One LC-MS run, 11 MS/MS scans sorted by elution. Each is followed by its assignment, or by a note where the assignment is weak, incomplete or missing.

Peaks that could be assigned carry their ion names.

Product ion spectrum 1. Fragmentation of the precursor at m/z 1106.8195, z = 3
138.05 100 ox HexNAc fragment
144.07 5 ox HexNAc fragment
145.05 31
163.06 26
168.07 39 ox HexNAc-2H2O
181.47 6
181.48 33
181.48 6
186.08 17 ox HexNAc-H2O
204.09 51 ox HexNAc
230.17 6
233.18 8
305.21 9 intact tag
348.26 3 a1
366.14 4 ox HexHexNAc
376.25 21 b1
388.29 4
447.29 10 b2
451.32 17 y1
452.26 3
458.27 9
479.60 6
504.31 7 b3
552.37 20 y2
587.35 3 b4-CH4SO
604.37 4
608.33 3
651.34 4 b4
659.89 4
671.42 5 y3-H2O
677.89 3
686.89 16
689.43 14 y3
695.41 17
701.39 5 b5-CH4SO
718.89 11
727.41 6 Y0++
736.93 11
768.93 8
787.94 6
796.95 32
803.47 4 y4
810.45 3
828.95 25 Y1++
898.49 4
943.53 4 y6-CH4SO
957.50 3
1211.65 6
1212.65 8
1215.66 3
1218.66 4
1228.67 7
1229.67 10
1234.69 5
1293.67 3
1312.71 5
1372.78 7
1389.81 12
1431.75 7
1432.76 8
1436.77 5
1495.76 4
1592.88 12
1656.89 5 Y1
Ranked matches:
1) (tmtpro)-AAGM(ox)N(HexNAc2Hex9)HTK(tmtpro): fairly high

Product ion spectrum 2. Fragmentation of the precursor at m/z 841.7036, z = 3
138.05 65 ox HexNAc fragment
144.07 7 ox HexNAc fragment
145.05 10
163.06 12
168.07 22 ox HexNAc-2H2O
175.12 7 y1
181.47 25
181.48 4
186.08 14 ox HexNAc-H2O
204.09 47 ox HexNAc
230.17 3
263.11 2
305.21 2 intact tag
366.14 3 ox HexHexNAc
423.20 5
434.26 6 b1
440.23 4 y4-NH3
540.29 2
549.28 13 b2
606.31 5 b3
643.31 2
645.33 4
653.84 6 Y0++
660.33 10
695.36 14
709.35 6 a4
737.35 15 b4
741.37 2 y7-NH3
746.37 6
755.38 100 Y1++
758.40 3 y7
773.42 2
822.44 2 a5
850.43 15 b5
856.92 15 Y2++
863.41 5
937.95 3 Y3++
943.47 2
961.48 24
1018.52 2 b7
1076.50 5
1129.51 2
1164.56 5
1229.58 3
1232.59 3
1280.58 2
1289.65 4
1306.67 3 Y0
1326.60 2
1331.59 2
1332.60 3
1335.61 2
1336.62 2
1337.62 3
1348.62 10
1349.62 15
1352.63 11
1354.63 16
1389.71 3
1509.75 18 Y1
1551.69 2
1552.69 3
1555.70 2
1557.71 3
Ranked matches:
1) (tmtpro)-EDGMLPAN(HexNAc2Hex5)R: fairly high

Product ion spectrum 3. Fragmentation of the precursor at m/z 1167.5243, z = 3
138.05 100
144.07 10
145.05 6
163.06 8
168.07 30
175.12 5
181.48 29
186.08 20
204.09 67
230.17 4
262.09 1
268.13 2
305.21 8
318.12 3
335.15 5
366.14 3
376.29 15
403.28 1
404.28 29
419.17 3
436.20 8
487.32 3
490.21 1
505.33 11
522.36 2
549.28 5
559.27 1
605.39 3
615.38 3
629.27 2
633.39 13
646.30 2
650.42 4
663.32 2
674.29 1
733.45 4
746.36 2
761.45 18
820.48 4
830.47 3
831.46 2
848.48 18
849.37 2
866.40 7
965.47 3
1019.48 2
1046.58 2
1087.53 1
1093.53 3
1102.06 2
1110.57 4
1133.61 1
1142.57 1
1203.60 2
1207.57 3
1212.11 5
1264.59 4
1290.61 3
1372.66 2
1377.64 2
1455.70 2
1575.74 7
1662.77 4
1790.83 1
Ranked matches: unknown

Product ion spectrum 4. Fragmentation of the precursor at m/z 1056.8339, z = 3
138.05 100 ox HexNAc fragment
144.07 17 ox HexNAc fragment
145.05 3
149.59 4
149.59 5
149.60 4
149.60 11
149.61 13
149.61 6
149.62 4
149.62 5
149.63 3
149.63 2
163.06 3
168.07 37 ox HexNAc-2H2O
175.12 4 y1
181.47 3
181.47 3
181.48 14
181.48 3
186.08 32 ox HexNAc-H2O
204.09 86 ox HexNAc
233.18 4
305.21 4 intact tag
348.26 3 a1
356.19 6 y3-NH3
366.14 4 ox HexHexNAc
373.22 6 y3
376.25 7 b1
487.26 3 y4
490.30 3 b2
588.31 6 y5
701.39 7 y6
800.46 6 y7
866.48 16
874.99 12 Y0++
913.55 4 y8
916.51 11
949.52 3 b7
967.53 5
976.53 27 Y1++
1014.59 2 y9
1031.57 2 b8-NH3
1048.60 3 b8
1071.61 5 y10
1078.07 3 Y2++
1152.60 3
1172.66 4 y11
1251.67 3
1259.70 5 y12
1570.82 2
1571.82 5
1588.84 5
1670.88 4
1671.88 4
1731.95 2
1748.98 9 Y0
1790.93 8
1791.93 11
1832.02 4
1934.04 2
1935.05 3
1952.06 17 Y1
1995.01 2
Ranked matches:
1) (tmtpro)-AN(HexNAc3Hex5)STGTLVITNPTR: fairly high

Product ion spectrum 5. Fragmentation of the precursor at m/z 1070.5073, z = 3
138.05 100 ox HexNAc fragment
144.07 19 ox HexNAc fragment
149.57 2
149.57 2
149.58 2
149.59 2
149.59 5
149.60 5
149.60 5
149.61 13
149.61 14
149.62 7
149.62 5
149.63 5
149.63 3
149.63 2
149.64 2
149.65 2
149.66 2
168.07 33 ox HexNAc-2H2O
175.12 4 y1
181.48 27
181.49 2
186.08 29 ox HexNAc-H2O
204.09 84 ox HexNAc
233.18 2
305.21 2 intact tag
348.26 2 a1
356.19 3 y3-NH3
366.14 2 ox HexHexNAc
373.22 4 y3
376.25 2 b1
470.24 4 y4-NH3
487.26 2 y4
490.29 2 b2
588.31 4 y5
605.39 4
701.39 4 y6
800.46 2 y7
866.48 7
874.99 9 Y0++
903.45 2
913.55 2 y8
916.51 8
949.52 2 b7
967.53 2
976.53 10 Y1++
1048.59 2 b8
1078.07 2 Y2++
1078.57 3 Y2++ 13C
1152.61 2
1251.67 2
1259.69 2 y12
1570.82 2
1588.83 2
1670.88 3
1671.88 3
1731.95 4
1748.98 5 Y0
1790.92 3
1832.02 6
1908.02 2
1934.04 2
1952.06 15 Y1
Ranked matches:
1) (tmtpro)-AN(HexNAc4Hex4)STGTLVITNPTR: fairly high

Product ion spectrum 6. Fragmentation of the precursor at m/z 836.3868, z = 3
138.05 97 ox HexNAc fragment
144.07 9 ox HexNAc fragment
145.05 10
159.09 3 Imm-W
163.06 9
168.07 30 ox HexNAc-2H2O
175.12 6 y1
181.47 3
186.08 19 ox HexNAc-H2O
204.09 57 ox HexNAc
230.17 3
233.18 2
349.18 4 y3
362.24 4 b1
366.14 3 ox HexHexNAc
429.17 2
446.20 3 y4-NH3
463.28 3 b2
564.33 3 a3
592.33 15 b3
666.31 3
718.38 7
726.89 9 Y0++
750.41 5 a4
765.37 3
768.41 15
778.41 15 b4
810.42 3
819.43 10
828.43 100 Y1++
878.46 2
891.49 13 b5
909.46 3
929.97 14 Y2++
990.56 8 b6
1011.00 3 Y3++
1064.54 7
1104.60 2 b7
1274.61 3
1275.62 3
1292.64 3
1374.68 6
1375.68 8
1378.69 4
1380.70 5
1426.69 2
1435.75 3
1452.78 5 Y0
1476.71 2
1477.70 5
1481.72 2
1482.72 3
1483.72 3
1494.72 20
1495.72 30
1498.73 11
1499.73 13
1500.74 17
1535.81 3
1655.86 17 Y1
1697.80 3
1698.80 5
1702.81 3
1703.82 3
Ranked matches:
1) (tmtpro)-GTEWLVN(HexNAc2Hex4)SSR: fairly high

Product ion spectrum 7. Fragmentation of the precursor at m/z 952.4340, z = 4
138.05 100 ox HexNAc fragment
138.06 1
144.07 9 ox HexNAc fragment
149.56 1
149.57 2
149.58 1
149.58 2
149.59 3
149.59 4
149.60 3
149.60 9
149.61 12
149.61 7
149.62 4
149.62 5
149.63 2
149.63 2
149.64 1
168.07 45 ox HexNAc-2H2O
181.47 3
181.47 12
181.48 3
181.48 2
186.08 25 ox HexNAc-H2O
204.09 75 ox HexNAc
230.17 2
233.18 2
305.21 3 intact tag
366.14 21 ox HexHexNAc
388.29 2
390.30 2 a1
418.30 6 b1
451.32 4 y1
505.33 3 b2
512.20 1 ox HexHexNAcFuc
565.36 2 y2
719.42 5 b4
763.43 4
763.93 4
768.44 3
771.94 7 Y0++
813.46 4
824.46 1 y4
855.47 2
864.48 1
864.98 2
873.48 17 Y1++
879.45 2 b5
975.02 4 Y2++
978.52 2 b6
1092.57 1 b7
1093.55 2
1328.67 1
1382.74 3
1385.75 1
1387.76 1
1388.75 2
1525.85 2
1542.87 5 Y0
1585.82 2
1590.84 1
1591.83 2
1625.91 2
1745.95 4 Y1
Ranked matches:
1) (tmtpro)-LSVDC(cam)VNK(tmtpro) carrying about 2264 Da of N-glycan of unsettled composition: fairly high

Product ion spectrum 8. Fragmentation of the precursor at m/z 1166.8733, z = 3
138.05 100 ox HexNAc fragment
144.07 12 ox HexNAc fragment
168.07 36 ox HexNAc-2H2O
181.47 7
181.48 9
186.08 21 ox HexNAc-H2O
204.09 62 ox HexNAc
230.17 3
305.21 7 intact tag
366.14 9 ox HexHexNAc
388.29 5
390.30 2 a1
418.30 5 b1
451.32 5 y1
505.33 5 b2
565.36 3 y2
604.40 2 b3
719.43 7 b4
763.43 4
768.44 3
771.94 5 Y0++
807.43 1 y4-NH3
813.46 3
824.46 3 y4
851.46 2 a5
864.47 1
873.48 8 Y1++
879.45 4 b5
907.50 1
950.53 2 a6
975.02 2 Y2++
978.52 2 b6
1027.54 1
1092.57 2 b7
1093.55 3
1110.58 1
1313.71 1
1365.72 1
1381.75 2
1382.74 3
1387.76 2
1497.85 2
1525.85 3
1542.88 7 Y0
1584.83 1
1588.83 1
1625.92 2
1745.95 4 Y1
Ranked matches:
1) (tmtpro)-LSVDC(cam)VNK(tmtpro) with an N-glycan of about 1956 Da, composition not settled: fairly high

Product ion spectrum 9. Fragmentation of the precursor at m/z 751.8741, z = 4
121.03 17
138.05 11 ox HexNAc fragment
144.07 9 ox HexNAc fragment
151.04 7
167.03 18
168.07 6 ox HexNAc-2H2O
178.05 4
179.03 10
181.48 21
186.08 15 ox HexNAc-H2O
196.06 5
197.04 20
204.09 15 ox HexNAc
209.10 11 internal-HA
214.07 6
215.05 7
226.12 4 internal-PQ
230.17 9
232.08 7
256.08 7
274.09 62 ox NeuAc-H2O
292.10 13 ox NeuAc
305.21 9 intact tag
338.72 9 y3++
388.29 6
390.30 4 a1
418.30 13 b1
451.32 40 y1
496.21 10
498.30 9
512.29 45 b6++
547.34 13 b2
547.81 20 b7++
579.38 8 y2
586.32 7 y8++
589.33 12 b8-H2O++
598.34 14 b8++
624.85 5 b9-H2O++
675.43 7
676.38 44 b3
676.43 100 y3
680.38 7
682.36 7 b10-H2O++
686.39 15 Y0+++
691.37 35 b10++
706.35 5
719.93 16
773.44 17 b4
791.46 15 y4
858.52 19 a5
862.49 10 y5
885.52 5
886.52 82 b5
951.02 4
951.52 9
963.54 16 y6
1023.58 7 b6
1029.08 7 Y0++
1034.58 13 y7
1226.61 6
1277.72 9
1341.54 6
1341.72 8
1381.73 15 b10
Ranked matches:
1) (tmtpro)-IEEPIHAT(O-HexNAc1Hex1NeuAc2)ADPQK(tmtpro): fairly high

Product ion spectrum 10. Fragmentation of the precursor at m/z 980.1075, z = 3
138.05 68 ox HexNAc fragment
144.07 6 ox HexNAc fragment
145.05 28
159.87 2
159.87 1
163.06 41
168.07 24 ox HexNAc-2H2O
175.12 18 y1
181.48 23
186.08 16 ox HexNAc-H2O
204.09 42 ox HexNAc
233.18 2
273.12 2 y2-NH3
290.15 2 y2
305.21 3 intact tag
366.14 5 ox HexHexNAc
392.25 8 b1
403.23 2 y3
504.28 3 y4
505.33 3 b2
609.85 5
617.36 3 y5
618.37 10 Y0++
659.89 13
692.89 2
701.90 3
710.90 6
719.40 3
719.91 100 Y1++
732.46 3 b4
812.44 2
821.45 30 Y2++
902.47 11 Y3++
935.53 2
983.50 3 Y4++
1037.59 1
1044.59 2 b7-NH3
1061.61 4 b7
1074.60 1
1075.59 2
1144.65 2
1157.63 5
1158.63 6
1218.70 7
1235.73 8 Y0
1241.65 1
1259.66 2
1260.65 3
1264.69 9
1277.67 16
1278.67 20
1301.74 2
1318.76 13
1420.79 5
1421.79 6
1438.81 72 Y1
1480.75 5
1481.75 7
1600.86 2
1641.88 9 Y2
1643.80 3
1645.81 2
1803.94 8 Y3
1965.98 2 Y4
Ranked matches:
1) (tmtpro)-SIN(HexNAc2Hex8)LTLDR: fairly high

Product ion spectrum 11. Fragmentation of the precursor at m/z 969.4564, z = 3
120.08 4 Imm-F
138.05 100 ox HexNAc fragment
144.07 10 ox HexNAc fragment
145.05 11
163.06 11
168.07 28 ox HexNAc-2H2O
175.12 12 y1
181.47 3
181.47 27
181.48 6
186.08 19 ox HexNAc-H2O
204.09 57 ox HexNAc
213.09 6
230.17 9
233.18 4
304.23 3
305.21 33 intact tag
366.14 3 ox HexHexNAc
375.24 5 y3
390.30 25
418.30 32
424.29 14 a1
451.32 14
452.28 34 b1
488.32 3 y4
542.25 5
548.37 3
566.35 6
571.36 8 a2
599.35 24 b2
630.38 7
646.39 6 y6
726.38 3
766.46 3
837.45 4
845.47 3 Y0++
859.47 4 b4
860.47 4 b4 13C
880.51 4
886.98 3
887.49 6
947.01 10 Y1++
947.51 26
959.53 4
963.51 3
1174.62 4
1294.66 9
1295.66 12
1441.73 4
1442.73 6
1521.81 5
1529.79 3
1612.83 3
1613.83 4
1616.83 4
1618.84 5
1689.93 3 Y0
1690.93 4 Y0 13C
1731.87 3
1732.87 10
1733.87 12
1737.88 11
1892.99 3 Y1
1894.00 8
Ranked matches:
1) (tmtpro)-FFPYAN(HexNAc2Hex5)GTLSIR: fairly high

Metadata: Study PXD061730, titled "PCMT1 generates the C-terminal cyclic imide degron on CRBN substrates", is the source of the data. The study covers Homo sapiens and Mus musculus. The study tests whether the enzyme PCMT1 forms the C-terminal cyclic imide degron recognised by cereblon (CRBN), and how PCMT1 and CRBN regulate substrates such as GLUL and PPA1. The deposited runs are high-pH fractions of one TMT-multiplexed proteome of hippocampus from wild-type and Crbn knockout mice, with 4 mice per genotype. The sample: run type: fraction series; material: hippocampus; tmt channels: wild type and Crbn knockout mice (4 each); fraction: 7. The protein sample was treated with trypsin for digestion. MS instrument: Orbitrap Eclipse | fragmentation: HCD.